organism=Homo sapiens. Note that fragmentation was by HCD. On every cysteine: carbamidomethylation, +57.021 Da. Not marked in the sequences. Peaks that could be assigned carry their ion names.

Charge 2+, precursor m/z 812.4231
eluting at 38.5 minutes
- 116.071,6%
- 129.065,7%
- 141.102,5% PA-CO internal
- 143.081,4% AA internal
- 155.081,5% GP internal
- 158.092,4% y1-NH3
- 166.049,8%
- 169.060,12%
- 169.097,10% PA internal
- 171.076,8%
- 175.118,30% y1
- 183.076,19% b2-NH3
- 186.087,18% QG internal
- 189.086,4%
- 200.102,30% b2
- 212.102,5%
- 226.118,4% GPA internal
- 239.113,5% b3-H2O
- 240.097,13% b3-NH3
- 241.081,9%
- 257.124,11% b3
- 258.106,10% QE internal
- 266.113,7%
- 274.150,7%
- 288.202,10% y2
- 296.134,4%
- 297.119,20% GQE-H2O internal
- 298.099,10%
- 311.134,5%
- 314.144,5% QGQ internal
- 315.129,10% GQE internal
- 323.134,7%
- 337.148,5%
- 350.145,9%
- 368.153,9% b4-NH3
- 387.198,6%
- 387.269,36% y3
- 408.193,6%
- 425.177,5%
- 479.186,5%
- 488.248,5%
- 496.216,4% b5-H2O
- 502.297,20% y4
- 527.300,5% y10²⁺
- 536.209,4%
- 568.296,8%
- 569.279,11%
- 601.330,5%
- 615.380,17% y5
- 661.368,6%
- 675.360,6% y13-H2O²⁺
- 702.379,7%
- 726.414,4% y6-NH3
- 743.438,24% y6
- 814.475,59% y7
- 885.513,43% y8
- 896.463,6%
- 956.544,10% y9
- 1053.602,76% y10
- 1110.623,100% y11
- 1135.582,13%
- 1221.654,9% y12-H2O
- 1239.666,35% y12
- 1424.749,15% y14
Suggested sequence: AQGQEGPAAAQLDVLR
Estimated probability: 0.99
PTMs: none | Molecular formula: C68H114N22O24 | Bond coverage: 14 of 15 | Organism: Homo sapiens | Observed mass: 1622.832 Da | Stretches of unproven order: A1-Q2